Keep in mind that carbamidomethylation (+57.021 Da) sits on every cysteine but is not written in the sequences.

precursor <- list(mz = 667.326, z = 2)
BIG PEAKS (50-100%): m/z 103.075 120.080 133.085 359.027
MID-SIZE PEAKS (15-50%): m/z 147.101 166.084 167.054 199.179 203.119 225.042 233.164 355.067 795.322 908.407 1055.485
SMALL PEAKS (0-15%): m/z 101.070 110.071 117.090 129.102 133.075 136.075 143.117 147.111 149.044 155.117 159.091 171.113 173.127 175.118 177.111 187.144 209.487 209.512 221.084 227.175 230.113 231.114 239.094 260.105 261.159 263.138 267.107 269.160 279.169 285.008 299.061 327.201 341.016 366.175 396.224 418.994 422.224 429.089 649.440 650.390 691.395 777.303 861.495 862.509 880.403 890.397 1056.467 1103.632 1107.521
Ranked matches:
1. EHVGEENIFIF [almost certain]
Modifications: none | Chemical formula: C62H88N14O19 | Calculated monoisotopic mass: 1332.6350 Da | Bond coverage: 6 of 10 | Order not shown by the fragments: E1-H2, G4-N7
Labelled peaks: [(110.071, "Imm-H"), (120.080, "Imm-F"), (166.084, "y1"), (261.159, "y2-H2O"), (267.107, "b2"), (279.169, "y2"), (366.175, "b3"), (777.303, "b7-H2O"), (795.322, "b7"), (890.397, "b8-H2O"), (908.407, "b8"), (1055.485, "b9")]

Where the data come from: Proteolytic enzyme: trypsin. Data were collected on Q Exactive HF-X.